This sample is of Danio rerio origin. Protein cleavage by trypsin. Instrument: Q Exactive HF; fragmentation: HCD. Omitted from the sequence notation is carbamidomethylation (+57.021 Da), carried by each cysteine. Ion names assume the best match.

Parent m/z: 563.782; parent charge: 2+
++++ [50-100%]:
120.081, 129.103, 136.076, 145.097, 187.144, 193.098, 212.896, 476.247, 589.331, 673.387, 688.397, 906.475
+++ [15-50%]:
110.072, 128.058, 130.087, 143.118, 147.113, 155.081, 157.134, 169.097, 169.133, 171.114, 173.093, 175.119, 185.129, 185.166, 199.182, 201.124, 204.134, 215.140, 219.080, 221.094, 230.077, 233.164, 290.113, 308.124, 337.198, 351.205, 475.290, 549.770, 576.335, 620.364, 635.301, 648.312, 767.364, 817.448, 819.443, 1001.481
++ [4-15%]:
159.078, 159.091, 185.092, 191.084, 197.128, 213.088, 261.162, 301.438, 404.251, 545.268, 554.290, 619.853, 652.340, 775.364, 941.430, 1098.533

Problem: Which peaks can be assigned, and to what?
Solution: y1 = 175.119, y4 = 476.247, y5 = 589.331, y6 = 688.397, y7 = 819.443, y8 = 906.475, b2 = 221.094, b3 = 308.124, b3-H2O = 290.113, a2 = 193.098, imm. Y = 136.076

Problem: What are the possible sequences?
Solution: GYSMVLATER (confidence 99%)

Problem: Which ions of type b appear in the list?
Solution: b2 and b3.

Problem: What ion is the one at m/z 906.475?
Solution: Peak at m/z 906.475, assigned y8: the last 8 residues (SMVLATER), charge 1+.

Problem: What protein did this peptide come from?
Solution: Sucrase-isomaltase, intestinal (si, A0AC58HWA7), residues 550 to 559.

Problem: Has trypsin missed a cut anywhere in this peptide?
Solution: No site was missed.